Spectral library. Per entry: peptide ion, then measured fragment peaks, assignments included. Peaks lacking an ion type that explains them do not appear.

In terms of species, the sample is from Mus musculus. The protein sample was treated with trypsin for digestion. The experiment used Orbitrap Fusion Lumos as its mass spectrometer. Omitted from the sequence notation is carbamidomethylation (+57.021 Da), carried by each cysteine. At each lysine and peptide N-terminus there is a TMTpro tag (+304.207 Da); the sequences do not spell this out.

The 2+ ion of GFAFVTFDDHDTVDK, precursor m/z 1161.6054
110.0710, 23 imm H
305.2136, 40 tag ion
362.2367, 48 b1
451.3218, 78 y1
481.3118, 34 a2
509.3080, 45 b2
566.3477, 54 y2
580.3424, 85 b3
727.4150, 100 b4
766.4727, 73 y4
826.4816, 75 b5
927.5432, 43 b6
1018.5474, 52 y6
Assignment confidence: confident, 99%

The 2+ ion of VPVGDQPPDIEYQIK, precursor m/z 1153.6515
213.0885, 6 int. PD
305.2163, 35 tag ion
369.1805, 9 int. PVGD
376.2896, 61 a1
404.2852, 100 b1
451.3217, 32 y1
497.2356, 8 int. PVGDQ
552.2682, 12 int. PPDIE
564.4078, 17 y2
600.4070, 7 b3
675.4397, 8 y3-17
692.4689, 20 y3
703.9036, 7 y9^2
772.4629, 20 b5
855.5342, 16 y4
900.5170, 20 b6
984.5645, 5 y5
1406.7943, 20 y9
Assignment confidence: confident, 99%

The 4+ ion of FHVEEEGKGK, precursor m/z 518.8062
102.0557, 4 imm E
110.0717, 100 imm H
120.0813, 2 imm F
201.1246, 4 int. VE-28
209.1409, 3 int. HV-28
229.1201, 3 int. VE
237.1363, 3 int. HV
241.0821, 2 int. EE-18
259.0927, 2 int. EE
295.1757, 51 b2^2
305.2159, 15 tag ion
344.7113, 5 b3^2
409.2327, 9 b4^2
424.2896, 17 a1
452.2847, 96 b1
470.8274, 2 y3^2
473.7550, 4 b5^2
499.3385, 9 y4^2
508.3435, 19 y2
561.3502, 16 a2
563.8611, 6 y5^2
589.3441, 46 b2
619.3768, 3 y6-18^2
628.3862, 9 y6^2
660.4195, 2 a3
683.8984, 3 y7-18^2
688.4166, 4 b3
692.9033, 10 y7^2
742.4397, 3 y8^2
817.4596, 2 b4
946.5026, 2 b5
Assignment confidence: confident, 99%